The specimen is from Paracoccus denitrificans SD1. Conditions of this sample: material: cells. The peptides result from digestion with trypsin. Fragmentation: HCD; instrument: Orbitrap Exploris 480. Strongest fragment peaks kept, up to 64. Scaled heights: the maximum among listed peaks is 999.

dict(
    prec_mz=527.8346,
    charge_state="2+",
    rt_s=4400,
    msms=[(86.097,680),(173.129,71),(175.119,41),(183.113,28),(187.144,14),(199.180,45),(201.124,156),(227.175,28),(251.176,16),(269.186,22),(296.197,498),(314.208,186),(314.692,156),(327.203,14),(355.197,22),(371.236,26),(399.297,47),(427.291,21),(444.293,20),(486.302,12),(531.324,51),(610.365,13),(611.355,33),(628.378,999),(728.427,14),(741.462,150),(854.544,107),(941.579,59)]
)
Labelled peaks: y1 175.119, y4 444.293, y5 531.324, y6 628.378, y6^2 314.692, y7 741.462, y7^2 371.236, y8 854.544, y9 941.579, b2 201.124, b3 314.208, b4 427.291, y6-H2O 610.365, y6-NH3 611.355, b2-H2O 183.113, b3-H2O 296.197, a2 173.129, a4 399.297, internal LL-CO 199.180, internal LL 227.175, internal LPSG 355.197, imm. L/I 86.097
Proposed sequence: LSLLPSGIVR (very strong, 99%)
Mods: none
Calculated mass: 1053.6546 Da
Bonds covered: 7 of 9
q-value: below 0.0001
Protein: Adenylosuccinate synthetase (purA, A1AZM1)
Protein positions: 52-61
Stretches of unproven order: G7-V9